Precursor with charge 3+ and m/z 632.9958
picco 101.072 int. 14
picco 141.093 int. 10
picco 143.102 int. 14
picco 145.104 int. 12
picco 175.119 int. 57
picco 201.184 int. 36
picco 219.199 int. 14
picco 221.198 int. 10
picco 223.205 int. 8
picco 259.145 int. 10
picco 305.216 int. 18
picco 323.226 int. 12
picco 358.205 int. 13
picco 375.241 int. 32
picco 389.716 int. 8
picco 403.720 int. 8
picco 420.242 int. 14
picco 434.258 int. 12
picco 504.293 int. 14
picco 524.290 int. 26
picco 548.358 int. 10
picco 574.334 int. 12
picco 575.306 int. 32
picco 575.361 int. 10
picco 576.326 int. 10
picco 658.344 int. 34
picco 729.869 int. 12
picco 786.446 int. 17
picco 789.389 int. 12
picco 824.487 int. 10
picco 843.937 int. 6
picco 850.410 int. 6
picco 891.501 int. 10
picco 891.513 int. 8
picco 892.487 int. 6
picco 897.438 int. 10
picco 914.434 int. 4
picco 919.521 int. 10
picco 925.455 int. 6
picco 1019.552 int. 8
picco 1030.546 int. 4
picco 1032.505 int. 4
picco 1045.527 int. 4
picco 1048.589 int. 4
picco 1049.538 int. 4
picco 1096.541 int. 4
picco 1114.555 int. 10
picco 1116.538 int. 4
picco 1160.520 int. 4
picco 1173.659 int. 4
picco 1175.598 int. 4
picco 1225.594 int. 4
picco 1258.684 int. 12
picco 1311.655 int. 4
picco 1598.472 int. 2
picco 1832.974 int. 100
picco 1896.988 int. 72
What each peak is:
ion	m/z
imm. Q	101.072
y1	175.119
y3-NH3	358.205
y3	375.241
b4^2	403.720
b1	434.258
b6^2	524.290
y5	575.306
b4-NH3	789.389
y7	850.410
b5	919.521
b6-NH3	1030.546
p	1896.988
Putative peptide: (itraq8)-ERESLQQM(ox)AEVTR
Certainty: 99%
Modified residues: an iTRAQ 8-plex tag on the N-terminus and oxidation on M8; Formula: C70[13C]7H133N24[15N]O28S; Precursor mass error: -1.2 ppm; Source protein: Glucosidase 2 subunit beta (PRKCSH, P14314); Residues: 123-135; Taxon: Homo sapiens

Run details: This sample is of Homo sapiens origin. Sample conditions: strain: Calu-3; material: cells. Digestion protease: trypsin. The instrument used was TripleTOF 5600.